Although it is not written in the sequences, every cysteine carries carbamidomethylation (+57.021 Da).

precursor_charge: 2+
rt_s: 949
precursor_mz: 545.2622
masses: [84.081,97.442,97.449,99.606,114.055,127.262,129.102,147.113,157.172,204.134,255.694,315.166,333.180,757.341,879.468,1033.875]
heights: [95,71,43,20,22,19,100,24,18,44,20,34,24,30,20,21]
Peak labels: 147.113 y1 | 204.134 y2 | 333.180 y3 | 114.055 b1 | 757.341 b6 | 129.102 y1-H2O | 315.166 y3-H2O | 84.081 imm K-NH3
Top hit: (+42.01)-ADERKDEGK - very high, 99%
Mods: acetylation on the N-terminus
Chemical formula: C43H72N14O19
Precursor mass error: +0.0 ppm
Explained intensity: 62%
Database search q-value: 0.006
Organism: Mus musculus
Observed mass: 1088.510 Da
Order not shown by the fragments: D2-D6

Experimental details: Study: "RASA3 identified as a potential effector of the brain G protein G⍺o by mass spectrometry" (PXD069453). The sample analysed here came from Mus musculus. The sample: material: whole brain lysate immunoprecipitate; treatment: anti-Gαo IP, GTPγS; dose: 100 µM nucleotide; extract: gel plug in-gel tryptic digest. Protein cleavage by trypsin. MS instrument: Q Exactive Plus | fragmentation: HCD.